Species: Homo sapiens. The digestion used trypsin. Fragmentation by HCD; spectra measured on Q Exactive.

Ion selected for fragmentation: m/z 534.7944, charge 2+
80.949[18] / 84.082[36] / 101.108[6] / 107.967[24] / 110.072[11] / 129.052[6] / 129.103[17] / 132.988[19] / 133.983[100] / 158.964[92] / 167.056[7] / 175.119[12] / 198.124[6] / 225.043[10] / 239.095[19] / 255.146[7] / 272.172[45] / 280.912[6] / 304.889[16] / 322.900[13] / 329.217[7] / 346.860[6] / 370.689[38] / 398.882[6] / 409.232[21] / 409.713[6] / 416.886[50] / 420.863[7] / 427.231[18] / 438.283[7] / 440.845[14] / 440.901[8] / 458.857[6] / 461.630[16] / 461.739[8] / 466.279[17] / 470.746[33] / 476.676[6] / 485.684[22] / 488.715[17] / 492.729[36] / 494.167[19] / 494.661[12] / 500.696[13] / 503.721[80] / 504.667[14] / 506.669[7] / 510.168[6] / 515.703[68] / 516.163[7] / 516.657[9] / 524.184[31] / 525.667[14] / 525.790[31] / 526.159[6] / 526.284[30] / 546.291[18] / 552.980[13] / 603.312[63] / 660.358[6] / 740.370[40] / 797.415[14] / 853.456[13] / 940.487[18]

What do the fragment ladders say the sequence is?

The neutral mass is 1067.574 Da for the 2+ precursor at m/z 534.7944.

From the C-terminus, the y series, with water plus one proton (19.018) as its origin:
y1 175.119: +156.101 = R
y2 272.172: +97.053 = P
y3 409.232: +137.060 = H
y4 546.291: +137.059 = H
y5 603.312: +57.021 = G
y6 740.370: +137.058 = H
y7 853.456: +113.086 = L/I
y8 940.487: +87.031 = S
What is left from the last y ion to MH+: 128.09 = K

b fragments, read from the N-terminus, starting with one proton (1.007):
b? 329.217: +328.210 = a stretch of undetermined residues
b? 466.279: +137.062 = H
b? 660.358: +194.079 = possibly G + H
b? 797.415: +137.057 = H
Step from the final b ion to the whole peptide (MH+ - H2O): 253.16 = possibly P + R

The spectrum matches KSLHGHHPR, whose calculated mass is 1067.574 Da. Telling L from I takes more than these masses.

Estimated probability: 0.99
Marked peaks:
- 84.082: immonium K-NH3
- 101.108: a1
- 110.072: immonium H
- 175.119: y1
- 198.124: b2-H2O
- 255.146: y2-NH3
- 272.172: y2
- 329.217: b3
- 370.689: y6^2+
- 409.232: y3
- 427.231: y7^2+
- 438.283: a4
- 461.739: y8-H2O^2+
- 466.279: b4
- 470.746: y8^2+
- 525.790: prec-H2O^2+
- 526.284: prec-NH3^2+
- 546.291: y4
- 603.312: y5
- 660.358: b6
- 740.370: y6
- 797.415: b7
- 853.456: y7
- 940.487: y8